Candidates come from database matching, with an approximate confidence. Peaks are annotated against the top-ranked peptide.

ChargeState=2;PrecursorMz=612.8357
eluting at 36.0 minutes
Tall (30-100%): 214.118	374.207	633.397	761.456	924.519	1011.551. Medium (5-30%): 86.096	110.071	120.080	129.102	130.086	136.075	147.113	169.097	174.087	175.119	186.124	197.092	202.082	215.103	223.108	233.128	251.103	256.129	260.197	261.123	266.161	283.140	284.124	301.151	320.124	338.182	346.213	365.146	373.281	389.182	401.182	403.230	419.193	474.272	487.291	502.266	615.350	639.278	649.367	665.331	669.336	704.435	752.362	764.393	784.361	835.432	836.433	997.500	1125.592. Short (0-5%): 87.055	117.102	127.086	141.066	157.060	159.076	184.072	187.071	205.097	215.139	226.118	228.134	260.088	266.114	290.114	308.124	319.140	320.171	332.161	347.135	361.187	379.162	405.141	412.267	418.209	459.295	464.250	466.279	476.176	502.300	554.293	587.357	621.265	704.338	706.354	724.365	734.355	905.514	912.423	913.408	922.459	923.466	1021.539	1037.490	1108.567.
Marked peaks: 147.113: y_1 +K, 260.197: y_2 +L, 373.281: y_3 +I, 633.397: y_5 +PY, 704.435: y_6 +A, 761.456: y_7 +G, 924.519: y_8 +Y, 1011.551: y_9 +S, 1125.592: y_10 +N, 214.118: b_2 +VN, 301.151: b_3 +S, 129.102: y_1-H2O, 130.086: y_1-NH3, 1108.567: y_10-NH3, 554.293: y_10-H2O++, 197.092: b_2-NH3, 283.140: b_3-H2O, 284.124: b_3-NH3, 186.124: a_2, 169.097: AP internal, 174.087: NS-CO internal, 184.072: NS-H2O internal, 202.082: NS internal, 223.108: SY-CO internal, 226.118: GAP internal, 233.128: PY-CO internal, 251.103: SY internal, 261.123: PY internal, 290.114: SYG-H2O internal, 308.124: SYG internal, 332.161: APY internal, 347.135: NSY-H2O internal, 365.146: NSY internal, 374.207: PYI internal, 379.162: SYGA internal, 389.182: YGAP internal, 487.291: PYIL internal, 86.096: imm(L/I), 87.055: imm(N), 136.075: imm(Y)
Leading candidate: VNSYGAPYILK (0.99)
Molecular formula: C58H89N13O16
Calculated mass: 1223.6550 Da
Precursor mass error: +1.5 ppm
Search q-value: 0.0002
Protein: Uncharacterized protein (CTI18_03575, A0A2G8IAC2)
Measured neutral mass: 1223.657 Da
Order not shown by the fragments: P7-Y8

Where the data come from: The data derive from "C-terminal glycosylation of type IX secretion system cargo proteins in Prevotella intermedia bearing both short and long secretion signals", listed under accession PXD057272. The sample was prepared from Prevotella intermedia ATCC 25611 = DSM 20706. Experimental condition: strain: ATCC 25611; medium: brain-heart infusion and tryptic soy broth with hemin, vitamin K and cysteine; time: 24 h growth. Proteolysis was carried out with trypsin. Which instrument? Orbitrap Fusion Lumos.